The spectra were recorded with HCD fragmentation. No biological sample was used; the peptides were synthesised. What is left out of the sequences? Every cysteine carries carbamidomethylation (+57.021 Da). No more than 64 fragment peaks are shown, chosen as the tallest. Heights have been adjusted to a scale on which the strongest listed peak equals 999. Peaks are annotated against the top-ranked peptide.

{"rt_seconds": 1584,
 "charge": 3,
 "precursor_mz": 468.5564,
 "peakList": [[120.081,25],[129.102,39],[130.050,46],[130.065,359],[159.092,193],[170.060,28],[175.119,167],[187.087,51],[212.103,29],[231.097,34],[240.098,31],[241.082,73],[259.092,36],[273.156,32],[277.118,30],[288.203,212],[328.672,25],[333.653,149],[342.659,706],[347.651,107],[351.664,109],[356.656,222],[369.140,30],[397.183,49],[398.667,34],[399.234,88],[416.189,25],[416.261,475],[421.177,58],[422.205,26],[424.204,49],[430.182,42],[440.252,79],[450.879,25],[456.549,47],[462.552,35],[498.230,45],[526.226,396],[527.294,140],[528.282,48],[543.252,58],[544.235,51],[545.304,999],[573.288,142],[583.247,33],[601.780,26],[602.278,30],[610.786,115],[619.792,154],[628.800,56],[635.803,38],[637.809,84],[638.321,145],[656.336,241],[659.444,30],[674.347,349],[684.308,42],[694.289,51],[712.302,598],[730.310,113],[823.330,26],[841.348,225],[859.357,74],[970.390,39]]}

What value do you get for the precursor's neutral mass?
1402.647 Da, which is the difference m/z − 1.00728 multiplied by 3.

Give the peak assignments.
175.119: y1 +R, 288.203: y2 +L, 416.261: y3 +Q, 545.304: y4 +E, 273.156: y4 2+, 674.347: y5 +E, 573.288: y8 2+ +REW, 637.809: y9 2+ +E, 259.092: b2 +EE, 544.235: b4 +RE, 730.310: b5 +W, 859.357: b6 +E, 430.182: b6 2+, 399.234: y3-NH3, 527.294: y4-H2O, 528.282: y4-NH3, 656.336: y5-H2O, 328.672: y5-H2O 2+, 422.205: y6-NH3 2+, 628.800: y9-H2O 2+, 241.082: b2-H2O, 397.183: b3-H2O, 526.226: b4-H2O, 712.302: b5-H2O, 356.656: b5-H2O 2+, 841.348: b6-H2O, 421.177: b6-H2O 2+, 970.390: b7-H2O, 231.097: a2, 462.552: prec-H2O 3+, 159.092: imm(W)

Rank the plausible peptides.
- EEREWEEQLR: 99%

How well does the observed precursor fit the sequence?
The theoretical m/z is 468.5565, which gives an error of -0.2 ppm.

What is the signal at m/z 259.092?
m/z 259.092: b2, the first 2 residues (EE), charge 1+.

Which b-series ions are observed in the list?
b2, b4, b5 and b6.